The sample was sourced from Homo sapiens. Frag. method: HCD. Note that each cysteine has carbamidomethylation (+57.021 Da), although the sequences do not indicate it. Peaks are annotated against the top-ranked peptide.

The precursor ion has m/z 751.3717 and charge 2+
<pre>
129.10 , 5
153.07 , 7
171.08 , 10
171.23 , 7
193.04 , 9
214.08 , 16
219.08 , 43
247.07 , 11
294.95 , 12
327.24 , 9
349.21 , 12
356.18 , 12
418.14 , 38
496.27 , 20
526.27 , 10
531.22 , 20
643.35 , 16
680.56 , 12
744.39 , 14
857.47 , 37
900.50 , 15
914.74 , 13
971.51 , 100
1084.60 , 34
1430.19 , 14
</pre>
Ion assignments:
971.51	y8
219.08	a2
418.14	b4
857.47	y7
1084.60	y9
496.27	y4
531.22	b5
643.35	y5
744.39	y6
349.21	y3
247.07	b2
129.10	y1-18
Candidate peptides:
1. DMGNINLTFFTTK: 99%
Modified residues: none
Calculated mass: 1500.7283 Da
Explained intensity: 70%
Backbone bonds with an ion: 8 of 12
Protein's organism: Homo sapiens
Measured neutral mass: 1500.729 Da